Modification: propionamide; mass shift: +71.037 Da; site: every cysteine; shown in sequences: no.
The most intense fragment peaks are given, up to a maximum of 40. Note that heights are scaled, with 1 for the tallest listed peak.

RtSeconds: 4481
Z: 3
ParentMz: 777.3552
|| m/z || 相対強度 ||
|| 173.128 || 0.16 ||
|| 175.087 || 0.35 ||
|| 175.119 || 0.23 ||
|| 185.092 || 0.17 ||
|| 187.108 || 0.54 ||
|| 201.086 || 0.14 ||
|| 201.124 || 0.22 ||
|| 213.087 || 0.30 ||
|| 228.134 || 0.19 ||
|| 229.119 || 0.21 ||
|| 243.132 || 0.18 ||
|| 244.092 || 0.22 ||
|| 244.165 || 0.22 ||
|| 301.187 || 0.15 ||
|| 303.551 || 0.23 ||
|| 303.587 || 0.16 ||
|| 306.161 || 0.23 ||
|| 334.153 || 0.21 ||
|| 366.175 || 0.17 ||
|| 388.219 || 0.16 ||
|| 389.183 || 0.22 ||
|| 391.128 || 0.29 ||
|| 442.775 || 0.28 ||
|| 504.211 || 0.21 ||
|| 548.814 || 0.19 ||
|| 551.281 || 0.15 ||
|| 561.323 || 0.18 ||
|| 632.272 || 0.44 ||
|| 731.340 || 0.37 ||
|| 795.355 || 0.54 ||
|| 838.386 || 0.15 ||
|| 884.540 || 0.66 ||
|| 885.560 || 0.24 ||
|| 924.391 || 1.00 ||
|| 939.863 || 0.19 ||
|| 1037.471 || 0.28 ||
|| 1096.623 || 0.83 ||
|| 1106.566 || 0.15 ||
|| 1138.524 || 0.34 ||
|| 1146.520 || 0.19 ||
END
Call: SVVDSLDIESM[Oxidation]TIEDEYSGPK
Est. probability: 0.90
Mods: oxidation on M11 | Molecular formula: C98H156N22O41S | Error: -3.5 ppm | Share of listed intensity explained: 30% | Backbone bonds with an ion: 9 of 20 | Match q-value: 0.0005 | Protein match: Serine/threonine-protein phosphatase (PPP5C, F1N719) | Location: 160-180 | Observed mass: 2329.044 Da | Residues the ladder does not order: S1-V2, V3-M11, D15-E16, P20-K21
Peak assignments:
y2 244.165
y3 301.187
y4 388.219
y5 551.281
y7 795.355
y8 924.391
y9 1037.471
y10 1138.524
b2 187.108

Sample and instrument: Species: Bos taurus. Sample details: strain: German Holstein; material: kidney cortex and medulla; medium: total mixed ration, 15% crude protein. The enzyme used for digestion was trypsin. Instrument used: Q Exactive HF.